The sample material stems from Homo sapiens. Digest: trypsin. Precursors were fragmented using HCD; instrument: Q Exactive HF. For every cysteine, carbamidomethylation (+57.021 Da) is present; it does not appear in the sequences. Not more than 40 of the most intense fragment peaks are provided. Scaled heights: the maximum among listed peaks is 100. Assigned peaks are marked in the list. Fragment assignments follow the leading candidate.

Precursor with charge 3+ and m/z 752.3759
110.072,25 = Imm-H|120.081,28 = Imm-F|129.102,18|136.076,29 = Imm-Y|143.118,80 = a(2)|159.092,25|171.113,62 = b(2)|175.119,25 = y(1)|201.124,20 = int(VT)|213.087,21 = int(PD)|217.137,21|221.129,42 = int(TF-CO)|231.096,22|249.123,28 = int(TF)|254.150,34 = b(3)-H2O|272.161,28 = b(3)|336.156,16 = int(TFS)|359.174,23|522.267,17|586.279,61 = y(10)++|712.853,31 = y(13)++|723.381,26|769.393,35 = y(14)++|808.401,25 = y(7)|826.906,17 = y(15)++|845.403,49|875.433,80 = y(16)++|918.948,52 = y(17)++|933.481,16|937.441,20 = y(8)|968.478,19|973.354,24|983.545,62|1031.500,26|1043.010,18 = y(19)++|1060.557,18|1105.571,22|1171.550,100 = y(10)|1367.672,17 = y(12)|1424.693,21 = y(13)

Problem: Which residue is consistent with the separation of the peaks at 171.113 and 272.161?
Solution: The interval measures 101.048 and matches threonine (T), residue mass 101.048.

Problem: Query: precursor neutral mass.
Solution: In daltons, 2254.106, from (m/z − 1.00728) × 3.

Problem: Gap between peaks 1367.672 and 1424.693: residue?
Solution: Subtraction gives 57.021, which matches the residue mass of glycine (G) (57.021).

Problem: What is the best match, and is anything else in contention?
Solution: AVTFSPDLGPVPHEGLGEYNR, 99%

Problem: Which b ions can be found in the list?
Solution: b2 and b3.

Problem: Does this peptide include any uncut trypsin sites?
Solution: None were missed.